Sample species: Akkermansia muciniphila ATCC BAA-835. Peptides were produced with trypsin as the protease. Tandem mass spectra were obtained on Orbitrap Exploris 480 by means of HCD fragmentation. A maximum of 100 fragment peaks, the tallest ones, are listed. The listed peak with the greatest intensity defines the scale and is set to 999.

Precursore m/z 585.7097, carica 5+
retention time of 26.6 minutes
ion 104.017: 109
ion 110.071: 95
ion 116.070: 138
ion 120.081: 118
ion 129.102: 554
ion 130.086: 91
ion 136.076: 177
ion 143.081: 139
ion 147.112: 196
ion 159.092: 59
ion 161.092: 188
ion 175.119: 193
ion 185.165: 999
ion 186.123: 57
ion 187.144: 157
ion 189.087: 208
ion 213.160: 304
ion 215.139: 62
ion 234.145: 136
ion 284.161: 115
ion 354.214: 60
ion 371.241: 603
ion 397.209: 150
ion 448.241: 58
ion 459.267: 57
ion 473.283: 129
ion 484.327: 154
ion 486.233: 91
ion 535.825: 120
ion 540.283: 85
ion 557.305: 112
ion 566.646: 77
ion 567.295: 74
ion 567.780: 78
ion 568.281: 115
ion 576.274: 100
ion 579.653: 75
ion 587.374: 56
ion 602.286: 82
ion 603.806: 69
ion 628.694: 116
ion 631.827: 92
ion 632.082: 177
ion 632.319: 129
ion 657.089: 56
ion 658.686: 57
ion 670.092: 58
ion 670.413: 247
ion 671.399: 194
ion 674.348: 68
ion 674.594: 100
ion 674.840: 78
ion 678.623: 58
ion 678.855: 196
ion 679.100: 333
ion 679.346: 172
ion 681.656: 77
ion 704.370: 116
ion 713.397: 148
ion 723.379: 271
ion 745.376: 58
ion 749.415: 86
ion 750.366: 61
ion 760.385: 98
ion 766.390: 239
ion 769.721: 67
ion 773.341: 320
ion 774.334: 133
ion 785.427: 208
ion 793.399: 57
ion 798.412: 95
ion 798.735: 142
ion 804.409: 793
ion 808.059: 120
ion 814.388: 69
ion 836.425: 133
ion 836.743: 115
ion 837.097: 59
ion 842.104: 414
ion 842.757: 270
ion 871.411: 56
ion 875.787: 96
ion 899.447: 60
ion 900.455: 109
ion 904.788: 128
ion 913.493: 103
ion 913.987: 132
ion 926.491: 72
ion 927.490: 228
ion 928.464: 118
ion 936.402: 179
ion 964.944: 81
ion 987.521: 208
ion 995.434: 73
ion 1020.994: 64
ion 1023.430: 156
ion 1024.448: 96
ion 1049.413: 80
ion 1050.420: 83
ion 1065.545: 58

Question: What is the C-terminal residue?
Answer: R (arginine).

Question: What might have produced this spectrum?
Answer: LVSTINEGHFEYRHSLKQDWIPVR (0.99)

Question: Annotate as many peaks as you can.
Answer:
110.071	immonium H
120.081	immonium F
136.076	immonium Y
159.092	immonium W
161.092	int(ST-CO)
175.119	y1
185.165	a2
186.123	y3^2+
187.144	int(TI-CO)
189.087	int(ST)
213.160	b2
215.139	int(TI)
354.214	y3-NH3
371.241	y3
448.241	y7-H2O^2+
484.327	y4
566.646	y13^3+
658.686	y15^3+
670.413	y5
704.370	y16^3+
723.379	y17^3+
766.390	y18^3+
785.427	y6
804.409	y19^3+
814.388	b20^3+
842.104	y20^3+
875.787	y21^3+
904.788	y22^3+
913.493	y7
913.987	y14^2+
987.521	y15^2+

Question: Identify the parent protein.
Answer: Non-specific serine/threonine protein kinase (Amuc_1769, B2UMN1), residues 245 to 268.

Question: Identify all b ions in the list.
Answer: b2 and b20.

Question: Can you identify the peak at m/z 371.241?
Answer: The peak at m/z 371.241 is assigned to y3, which represents the last 3 residues (PVR), charge 1+.

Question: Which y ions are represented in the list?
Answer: y1, y3, y4, y5, y6, y7, y13, y14, y15, y16, y17, y18, y19, y20, y21 and y22.